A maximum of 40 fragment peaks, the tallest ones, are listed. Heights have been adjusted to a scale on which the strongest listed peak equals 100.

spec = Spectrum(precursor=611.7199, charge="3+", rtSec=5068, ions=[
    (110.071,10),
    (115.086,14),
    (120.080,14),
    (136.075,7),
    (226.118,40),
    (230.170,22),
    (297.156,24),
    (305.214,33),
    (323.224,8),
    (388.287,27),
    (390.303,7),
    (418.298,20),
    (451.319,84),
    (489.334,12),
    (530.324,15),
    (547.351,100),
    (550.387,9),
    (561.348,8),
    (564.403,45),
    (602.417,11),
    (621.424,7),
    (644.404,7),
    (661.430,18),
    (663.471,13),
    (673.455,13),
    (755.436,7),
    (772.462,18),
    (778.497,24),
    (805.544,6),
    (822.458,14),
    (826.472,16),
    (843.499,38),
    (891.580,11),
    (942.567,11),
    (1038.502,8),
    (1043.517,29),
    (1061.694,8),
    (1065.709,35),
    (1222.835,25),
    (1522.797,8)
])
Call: K[TMTpro]NPQAVLDVLK[TMTpro]
Chance of being right: 80%
Runners-up: [TMTpro]-KNPQAVLDVLK[TMTpro], 15%
Same sequence; the site is what is uncertain.
Precursor neutral mass: 1832.138 Da
Peak annotations for the first candidate: y1 451.319, y2 564.403, y3 663.471, y4 778.497, y5 891.580, y7 1061.694, b2 547.351, b3 644.404, b4 772.462, b5 843.499, b6 942.567, b2-NH3 530.324, b4-NH3 755.436, b5-NH3 826.472, PQ internal 226.118, PQA internal 297.156, whole tag 305.214

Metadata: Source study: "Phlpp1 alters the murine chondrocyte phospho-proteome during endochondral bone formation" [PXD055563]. The biological material was derived from Mus musculus. Recorded for this sample: material: chondrocytes; extract: total protein (unenriched); fraction: 11. enzyme=trypsin. Source instrument: Orbitrap Fusion Lumos.